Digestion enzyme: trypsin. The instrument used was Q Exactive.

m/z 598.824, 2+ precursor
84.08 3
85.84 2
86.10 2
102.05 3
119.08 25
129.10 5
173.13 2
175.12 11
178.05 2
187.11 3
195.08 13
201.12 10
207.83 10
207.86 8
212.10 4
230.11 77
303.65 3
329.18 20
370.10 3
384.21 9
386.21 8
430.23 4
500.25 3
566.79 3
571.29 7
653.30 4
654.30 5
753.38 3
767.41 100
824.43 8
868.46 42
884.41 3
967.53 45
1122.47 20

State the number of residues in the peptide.
Length: 11 residues.

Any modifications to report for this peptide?
Nope.

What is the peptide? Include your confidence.
TQVTPVANPNR 99%

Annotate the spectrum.
173.13 = int(VT-CO) | 175.12 = y1 | 201.12 = int(VT) | 212.10 = b2-H2O | 230.11 = b2 | 329.18 = b3 | 384.21 = y7(2+) | 386.21 = y3 | 430.23 = b4 | 500.25 = y4 | 571.29 = y5 | 767.41 = y7 | 868.46 = y8 | 967.53 = y9

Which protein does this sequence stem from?
Beta-lactamase-like protein (RAM_03795, A0A9R0U662), residues 168 to 178.

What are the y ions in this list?
y1, y3, y4, y5, y7, y8 and y9.

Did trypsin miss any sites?
There are none.

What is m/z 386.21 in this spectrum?
That peak, m/z 386.21, is y3: the last 3 residues (PNR), charge 1+.